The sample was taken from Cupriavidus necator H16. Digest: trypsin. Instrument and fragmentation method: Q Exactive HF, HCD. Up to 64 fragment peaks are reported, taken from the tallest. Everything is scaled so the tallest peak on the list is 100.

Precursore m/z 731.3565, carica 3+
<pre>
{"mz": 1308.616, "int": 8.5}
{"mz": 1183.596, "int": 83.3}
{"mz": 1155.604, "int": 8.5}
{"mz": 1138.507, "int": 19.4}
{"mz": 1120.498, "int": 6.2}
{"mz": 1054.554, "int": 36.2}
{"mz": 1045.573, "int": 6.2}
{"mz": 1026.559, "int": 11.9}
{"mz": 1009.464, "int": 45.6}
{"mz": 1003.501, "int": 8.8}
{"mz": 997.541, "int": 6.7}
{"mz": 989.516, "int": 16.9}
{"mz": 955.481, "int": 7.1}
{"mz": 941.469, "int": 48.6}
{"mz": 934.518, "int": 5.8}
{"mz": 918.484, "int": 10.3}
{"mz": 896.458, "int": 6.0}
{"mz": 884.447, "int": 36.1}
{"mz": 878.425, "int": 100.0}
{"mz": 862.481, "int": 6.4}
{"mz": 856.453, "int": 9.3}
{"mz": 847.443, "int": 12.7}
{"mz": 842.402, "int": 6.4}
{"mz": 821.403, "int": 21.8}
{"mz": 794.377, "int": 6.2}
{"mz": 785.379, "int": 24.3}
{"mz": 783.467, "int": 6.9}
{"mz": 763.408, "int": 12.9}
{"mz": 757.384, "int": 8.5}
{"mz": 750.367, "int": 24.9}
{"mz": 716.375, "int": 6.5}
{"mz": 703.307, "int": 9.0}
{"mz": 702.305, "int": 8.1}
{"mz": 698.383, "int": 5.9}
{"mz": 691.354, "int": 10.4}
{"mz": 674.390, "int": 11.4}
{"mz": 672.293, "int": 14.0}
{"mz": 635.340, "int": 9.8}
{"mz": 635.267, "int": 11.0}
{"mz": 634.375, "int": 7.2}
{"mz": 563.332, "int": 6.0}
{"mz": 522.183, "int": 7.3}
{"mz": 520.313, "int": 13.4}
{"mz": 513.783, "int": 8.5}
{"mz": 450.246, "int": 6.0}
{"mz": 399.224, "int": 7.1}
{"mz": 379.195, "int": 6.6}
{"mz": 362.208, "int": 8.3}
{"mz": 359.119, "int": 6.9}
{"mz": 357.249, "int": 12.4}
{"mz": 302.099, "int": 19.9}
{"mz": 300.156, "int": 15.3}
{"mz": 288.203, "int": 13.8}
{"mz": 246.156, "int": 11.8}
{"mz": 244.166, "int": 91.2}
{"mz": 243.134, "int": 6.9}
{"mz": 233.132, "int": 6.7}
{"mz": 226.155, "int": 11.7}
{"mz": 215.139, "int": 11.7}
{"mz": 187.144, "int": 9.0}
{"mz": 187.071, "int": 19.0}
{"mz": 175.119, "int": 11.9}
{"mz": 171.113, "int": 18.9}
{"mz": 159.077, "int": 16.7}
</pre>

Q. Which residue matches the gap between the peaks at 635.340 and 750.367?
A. The spacing of 115.027 matches aspartate (D), whose residue mass is 115.027.

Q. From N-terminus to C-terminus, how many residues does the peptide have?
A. The peptide is 20 residues long.

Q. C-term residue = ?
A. Residue: lysine (K).

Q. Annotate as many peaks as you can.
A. 244.166 (y_2 +PK), 357.249 (y_3 +L), 520.313 (y_4 +Y), 635.340 (y_5 +D), 750.367 (y_6 +D), 821.403 (y_7 +A), 878.425 (y_8 +G), 1009.464 (y_9 +M), 1138.507 (y_10 +E), 1308.616 (y_12 +GL), 896.458 (y_16++), 1003.501 (y_18++ +DV), 187.071 (b_2 +GE), 302.099 (b_3 +D), 672.293 (b_6 +VDR), 785.379 (b_7 +I), 884.447 (b_8 +V), 941.469 (b_9 +G), 1054.554 (b_10 +L), 1183.596 (b_11 +E), 226.155 (y_2-H2O), 1120.498 (y_10-H2O), 159.077 (a_2), 757.384 (a_7), 856.453 (a_8), 1026.559 (a_10), 1155.604 (a_11), 171.113 (int GL), 215.139 (int LE-CO), 243.134 (int LE), 300.156 (int GLE), 359.119 (int GADD), 399.224 (int VGLE)

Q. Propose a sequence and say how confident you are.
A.
1. GEDVDRIVGLEMGADDYLPK: confident, 99%

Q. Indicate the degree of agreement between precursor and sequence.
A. m/z (calc) = 731.3562; error = +0.4 ppm.

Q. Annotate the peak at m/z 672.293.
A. m/z 672.293: b_6, the first 6 residues (GEDVDR), charge 1+.